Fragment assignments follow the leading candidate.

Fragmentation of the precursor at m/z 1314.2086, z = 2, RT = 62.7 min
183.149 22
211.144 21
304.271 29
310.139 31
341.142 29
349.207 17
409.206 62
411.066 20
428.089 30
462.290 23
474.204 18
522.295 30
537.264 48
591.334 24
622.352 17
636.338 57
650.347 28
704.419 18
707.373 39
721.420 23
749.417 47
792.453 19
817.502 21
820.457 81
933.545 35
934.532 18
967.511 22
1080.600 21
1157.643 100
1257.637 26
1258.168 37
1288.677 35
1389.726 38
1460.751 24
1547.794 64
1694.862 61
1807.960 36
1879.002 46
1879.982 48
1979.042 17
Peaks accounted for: {"183.15": "a2", "211.14": "b2", "310.14": "internal PPD", "341.14": "internal PQD", "349.21": "y3", "409.21": "internal PPDV", "462.29": "y4", "522.30": "b5", "537.26": "internal PPDVQ", "591.33": "y5", "622.35": "a6", "636.34": "internal PPDVQV", "650.35": "b6", "704.42": "y6", "721.42": "a7", "749.42": "b7", "817.50": "y7", "820.46": "b8", "933.55": "b9", "1080.60": "b10", "1157.64": "y10", "1257.64": "y23++", "1288.68": "y11", "1389.73": "y12", "1460.75": "y13", "1547.79": "y14", "1694.86": "y15", "1807.96": "y16", "1879.00": "y17"}
Sequence: LPPDVQVALFSATMPQDILELTTK
Confidence: very strong, 99%
Also possible: none
Theoretical neutral mass: 2626.3928 Da | Bond coverage: 17 of 23 | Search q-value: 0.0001 | Source protein: RNA helicase (TGGT1_250770, A0A125YLG0) | Residues: 209-232 | Measured neutral mass: 2626.403 Da | Stretches of unproven order: P3-V5, P15-D17, T22-K24

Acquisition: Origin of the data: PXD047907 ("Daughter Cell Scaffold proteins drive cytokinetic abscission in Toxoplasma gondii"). Origin (species): Toxoplasma gondii GT1. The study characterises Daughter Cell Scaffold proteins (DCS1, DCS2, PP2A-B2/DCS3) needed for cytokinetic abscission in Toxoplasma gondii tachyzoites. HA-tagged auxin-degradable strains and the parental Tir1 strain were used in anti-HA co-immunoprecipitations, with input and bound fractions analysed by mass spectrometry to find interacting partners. Sample details: material: tachyzoites. Proteolytic enzyme: trypsin. Spectra were acquired on Q Exactive.